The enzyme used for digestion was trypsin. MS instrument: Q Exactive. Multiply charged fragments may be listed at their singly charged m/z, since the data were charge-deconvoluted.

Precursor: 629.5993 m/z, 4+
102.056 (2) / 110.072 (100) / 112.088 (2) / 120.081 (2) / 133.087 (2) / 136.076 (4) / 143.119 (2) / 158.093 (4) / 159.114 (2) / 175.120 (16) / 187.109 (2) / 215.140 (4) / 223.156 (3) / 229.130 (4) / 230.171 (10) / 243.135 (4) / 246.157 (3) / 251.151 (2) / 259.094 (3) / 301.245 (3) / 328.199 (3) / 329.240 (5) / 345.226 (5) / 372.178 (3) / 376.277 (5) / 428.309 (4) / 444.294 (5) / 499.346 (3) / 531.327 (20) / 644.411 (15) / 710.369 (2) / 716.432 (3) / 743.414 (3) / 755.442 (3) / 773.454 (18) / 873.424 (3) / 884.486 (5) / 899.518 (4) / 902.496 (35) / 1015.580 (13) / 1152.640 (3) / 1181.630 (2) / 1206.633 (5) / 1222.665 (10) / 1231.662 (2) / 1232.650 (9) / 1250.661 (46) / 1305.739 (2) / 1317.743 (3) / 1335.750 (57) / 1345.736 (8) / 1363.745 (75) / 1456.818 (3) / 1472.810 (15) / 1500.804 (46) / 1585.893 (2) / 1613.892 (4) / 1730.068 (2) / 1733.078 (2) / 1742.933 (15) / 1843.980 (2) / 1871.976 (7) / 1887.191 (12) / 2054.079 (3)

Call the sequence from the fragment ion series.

The precursor appears at m/z 629.5993 with charge 4+; its neutral mass is 2514.368 Da.

y series, C-terminal residue first, counted from water plus a proton (19.018):
y1 175.120: +156.102 = R
y2 246.157: +71.037 = A
y3 345.226: +99.069 = V
y4 444.294: +99.068 = V
y5 531.327: +87.033 = S
y6 644.411: +113.084 = L/I
y7 773.454: +129.043 = E
y8 902.496: +129.042 = E
y9 1015.580: +113.084 = L/I
y10 1152.640: +137.060 = H
From: last y ion; to: whole peptide (MH+); difference: 1362.74 = an unread stretch

Take a proton (1.007) as the start and read the b series from the N-terminus:
b1 329.240: +328.233 = V with the terminal +229.16
b2 428.309: +99.069 = V
b3 499.346: +71.037 = A
b5 743.414: +244.068 = perhaps D + E (order unknown)
b6 899.518: +156.104 = R
b? 1250.661: +351.143 = an unread stretch
b? 1363.745: +113.084 = L/I
b? 1500.804: +137.059 = H
b? 1613.892: +113.088 = L/I
b? 1742.933: +129.041 = E
b? 1871.976: +129.043 = E

These steps get as far as [+229.1629]-VVA[244.068]R[351.143]LHLEELSVVAR, leaving the gaps open. I and L are not distinguished.

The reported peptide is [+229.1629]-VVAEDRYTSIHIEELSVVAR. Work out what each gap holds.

Gap 244.068 -> ED (244.070)
Gap 351.143 -> YTS (351.143)
Total: 2514.364 Da calculated, 2514.368 Da from the precursor.

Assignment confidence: 99%
Labelled peaks: y1 +R = 175.120, y2 +A = 246.157, y3 +V = 345.226, y4 +V = 444.294, y5 +S = 531.327, y6 +L = 644.411, y7 +E = 773.454, y8 +E = 902.496, y9 +I = 1015.580, y10 +H = 1152.640, b1 +[+229.1629]-V = 329.240, b2 +V = 428.309, b3 +A = 499.346, b5 +ED = 743.414, b6 +R = 899.518, b9 +YTS = 1250.661, b10 +I = 1363.745, b11 +H = 1500.804, b12 +I = 1613.892, b13 +E = 1742.933, b14 +E = 1871.976, y1-NH3 = 158.093, y2-NH3 = 229.130, y3-NH3 = 328.199, y7-H2O = 755.442, y8-H2O = 884.486, b9-H2O = 1232.650, b10-H2O = 1345.736, b16-H2O = 2054.079, a1 = 301.245, a9 = 1222.665, a10 = 1335.750, a11 = 1472.810, a12 = 1585.893, a14 = 1843.980, internal-SV-CO = 159.114, internal-SV = 187.109, internal-IE-CO = 215.140, internal-IH-CO = 223.156, internal-IE = 243.135, internal-IH = 251.151, internal-EE = 259.094, internal-IEE = 372.178, immonium E = 102.056, immonium H = 110.072, immonium R-NH3 = 112.088, immonium Y = 136.076, whole tag = 230.171